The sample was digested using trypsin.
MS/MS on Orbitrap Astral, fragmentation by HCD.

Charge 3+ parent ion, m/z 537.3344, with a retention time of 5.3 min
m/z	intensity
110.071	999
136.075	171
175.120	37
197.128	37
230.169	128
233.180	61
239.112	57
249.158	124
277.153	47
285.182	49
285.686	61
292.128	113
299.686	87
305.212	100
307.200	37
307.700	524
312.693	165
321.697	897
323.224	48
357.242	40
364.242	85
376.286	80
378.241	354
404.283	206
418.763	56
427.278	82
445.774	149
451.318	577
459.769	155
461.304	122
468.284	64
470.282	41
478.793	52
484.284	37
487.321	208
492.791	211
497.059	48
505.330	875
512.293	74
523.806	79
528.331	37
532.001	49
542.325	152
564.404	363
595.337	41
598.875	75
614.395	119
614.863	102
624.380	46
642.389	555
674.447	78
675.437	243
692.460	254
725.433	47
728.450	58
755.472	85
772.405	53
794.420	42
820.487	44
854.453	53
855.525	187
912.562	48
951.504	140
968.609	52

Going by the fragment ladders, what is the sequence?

With a charge of 3+, the precursor at m/z 537.3344 amounts to 1608.981 Da as a neutral molecule.

y ladder, starting at 19.018 for water plus a proton, read from the C-terminus:
y1 451.318: +432.300 = K(+304.21)
y2 564.404: +113.086 = L/I
y3 692.460: +128.056 = Q
y4 855.525: +163.065 = Y
y5 968.609: +113.084 = L/I
Remainder from the last y ion to MH+: 641.38 = residues left unassigned

Reading from the N-terminal end, the b series starts at a proton (1.007):
b1 404.283: +403.276 = V with the terminal +304.21
b2 505.330: +101.047 = T
b3 642.389: +137.059 = H
b4 755.472: +113.083 = L/I

Sequence matched: (tmtpro)-VTHLYQLK(tmtpro) (theoretical mass 1608.985 Da). Note that the steps do not separate L from I.

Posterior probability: 99%
Annotated peaks: Imm-H = 110.07, Imm-Y = 136.08, int. TH = 239.11, int. LY-CO = 249.16, int. LY = 277.15, int. YQ = 292.13, whole tag = 305.21, b3-H2O²⁺ = 312.69, b3²⁺ = 321.70, a1 = 376.29, b4²⁺ = 378.24, b1 = 404.28, y1 = 451.32, b5²⁺ = 459.77, b2-H2O = 487.32, b2 = 505.33, b6²⁺ = 523.81, y2 = 564.40, a3 = 614.40, b3-H2O = 624.38, b3 = 642.39, y3-H2O = 674.45, y3-NH3 = 675.44, y3 = 692.46, b4 = 755.47, y4 = 855.53, y5 = 968.61